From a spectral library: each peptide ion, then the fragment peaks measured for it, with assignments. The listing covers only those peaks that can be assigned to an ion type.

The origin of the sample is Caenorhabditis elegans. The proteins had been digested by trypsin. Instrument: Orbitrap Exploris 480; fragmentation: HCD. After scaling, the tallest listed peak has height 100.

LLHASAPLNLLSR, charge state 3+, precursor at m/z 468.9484
158.091	5 (y1-17)
175.118	32 (y1)
199.179	6 (a2)
244.663	9 (y4(2+))
245.123	9 (y2-17)
262.150	42 (y2)
325.186	7 (PLN internal)
336.693	36 (b7-18(2+))
345.698	40 (b7(2+))
357.222	7 (y3-18)
364.231	10 (b3)
367.167	6 (HASA internal)
375.234	79 (y3)
398.238	8 (y7-17(2+))
406.749	5 (y7(2+))
435.269	11 (b4)
488.316	52 (y4)
504.293	7 (b5-18)
565.343	7 (a6)
575.327	55 (b6-18)
585.333	22 (y5-17)
593.336	69 (b6)
602.359	100 (y5)
698.412	14 (y6-17)
715.442	10 (y6)
803.473	19 (b8)
917.518	14 (b9)
Conf.: secure, 99%

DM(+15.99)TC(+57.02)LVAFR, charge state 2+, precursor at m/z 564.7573
120.080	28 (imm(F))
175.119	23 (y1)
199.071	8 (b2-64)
263.068	42 (b2)
322.186	15 (y2)
346.106	6 (b3-18)
364.118	11 (b3)
393.223	46 (y3)
424.724	7 (y7-18(2+))
492.289	54 (y4)
605.373	52 (y5)
765.404	70 (y6)
848.445	11 (y7-18)
866.452	100 (y7)
Conf.: probable, 90%

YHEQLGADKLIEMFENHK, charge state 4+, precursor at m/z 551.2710
120.080	100 (imm(F))
129.102	51 (y1-18)
136.075	25 (imm(Y))
147.112	15 (y1)
244.127	12 (DK internal)
273.133	15 (a2)
284.169	22 (y2)
301.128	72 (b2)
337.666	31 (y5(2+))
398.213	26 (y3)
403.186	14 (y6(2+))
430.170	20 (b3)
458.695	10 (y7-18(2+))
467.714	8 (y7(2+))
509.248	14 (y4-18)
510.502	14 (y17(4+))
510.752	15 (y17(4+)+i)
527.256	52 (y4)
558.227	60 (b4)
569.286	13 (b10-18(2+))
578.292	32 (b10(2+))
634.832	28 (b11(2+))
643.318	13 (a5)
656.321	13 (y5-18)
657.303	12 (y5-17)
671.315	16 (b5)
674.322	68 (y5)
699.351	17 (b12(2+))
699.854	21 (b12(2+)+i)
702.345	19 (y11(2+))
728.331	12 (b6)
757.378	10 (y13-18(2+))
766.381	31 (y13(2+))
805.367	29 (y6)
914.394	15 (b8)
915.401	18 (b8+i)
934.409	20 (y7)
1047.498	17 (y8)
1160.580	18 (y9)
Conf.: secure, 99%